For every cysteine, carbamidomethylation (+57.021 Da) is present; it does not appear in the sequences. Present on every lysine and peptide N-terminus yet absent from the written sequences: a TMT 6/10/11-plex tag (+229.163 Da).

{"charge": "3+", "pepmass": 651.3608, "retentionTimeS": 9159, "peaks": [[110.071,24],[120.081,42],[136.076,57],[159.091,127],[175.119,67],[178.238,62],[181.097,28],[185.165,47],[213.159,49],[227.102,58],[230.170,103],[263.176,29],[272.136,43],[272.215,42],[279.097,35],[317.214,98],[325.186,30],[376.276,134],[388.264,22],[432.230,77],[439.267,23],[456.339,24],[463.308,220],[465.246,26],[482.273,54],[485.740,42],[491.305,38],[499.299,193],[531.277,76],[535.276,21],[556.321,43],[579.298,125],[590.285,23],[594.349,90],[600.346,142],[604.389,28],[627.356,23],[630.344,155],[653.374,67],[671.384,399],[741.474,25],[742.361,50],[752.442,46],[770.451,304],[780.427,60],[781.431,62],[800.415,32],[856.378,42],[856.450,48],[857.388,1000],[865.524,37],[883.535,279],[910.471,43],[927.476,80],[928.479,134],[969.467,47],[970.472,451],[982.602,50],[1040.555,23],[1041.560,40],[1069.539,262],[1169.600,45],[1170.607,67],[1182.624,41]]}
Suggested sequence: SDFYDIVLVATPLNR
Match probability: 99%
Elemental formula: C87[13C]4H143N20[15N]O26 | Monoisotopic mass: 1951.0618 Da | Precursor mass error: -0.6 ppm | Intensity explained: 65% | Taxon: Felis catus | Measured neutral mass: 1951.061 Da | Order taken from the database: S1-D2, P12-N14
Explained peaks: {"175.12": "y1 +R", "499.30": "y4 +PLN", "600.35": "y5 +T", "671.38": "y6 +A", "770.45": "y7 +V", "883.54": "y8 +L", "982.60": "y9 +V", "432.23": "b2 +SD", "579.30": "b3 +F", "742.36": "b4 +Y", "857.39": "b5 +D", "970.47": "b6 +I", "1069.54": "b7 +V", "1182.62": "b8 +L", "272.14": "y2-17", "482.27": "y4-17", "653.37": "y6-18", "752.44": "y7-18", "865.52": "y8-18", "185.17": "int. IV-28", "213.16": "int. IV", "279.10": "int. YD", "325.19": "int. PLN", "120.08": "imm(F)", "136.08": "imm(Y)", "230.17": "whole tag"}
Another precursor seems to contribute: WDVPEAIEWMSK (3+, m/z 650.35): y1 376.28, y2 463.31, b2 531.28, y3 594.35, b3 630.34, y4 780.43, b6 927.48, b7 1040.56, b8 1169.60

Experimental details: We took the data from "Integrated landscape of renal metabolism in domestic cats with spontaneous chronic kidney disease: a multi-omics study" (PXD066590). This sample is of Felis catus origin. Sample conditions: material: kidney medulla. The protease used was trypsin. The instrument in this experiment was Orbitrap Fusion Lumos.